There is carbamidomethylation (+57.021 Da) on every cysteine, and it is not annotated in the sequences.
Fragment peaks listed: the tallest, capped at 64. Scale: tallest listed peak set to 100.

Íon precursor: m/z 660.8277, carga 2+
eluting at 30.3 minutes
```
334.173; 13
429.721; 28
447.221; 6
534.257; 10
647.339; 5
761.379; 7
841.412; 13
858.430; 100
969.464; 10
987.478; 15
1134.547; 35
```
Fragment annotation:
- y4, 447.221
- y5, 534.257
- y6, 647.339
- y7, 761.379
- y8, 858.430
- y8^2, 429.721
- y9, 987.478
- y10, 1134.547
- b3, 334.173
- y8-17, 841.412
- y9-18, 969.464
Top hit: SVFEPNLSENGK
Estimated confidence: 99%
Mods: none
Error: +3.9 ppm
Backbone bonds with an ion: 7 of 11
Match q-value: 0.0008
Measured neutral mass: 1319.641 Da
Cleavage: one end was not made by the enzyme
Order not shown by the fragments: S1-V2, E9-K12

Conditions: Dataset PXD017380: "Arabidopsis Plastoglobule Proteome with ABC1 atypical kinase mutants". organism=Arabidopsis thaliana. Digest: trypsin. Instrument used: Q Exactive.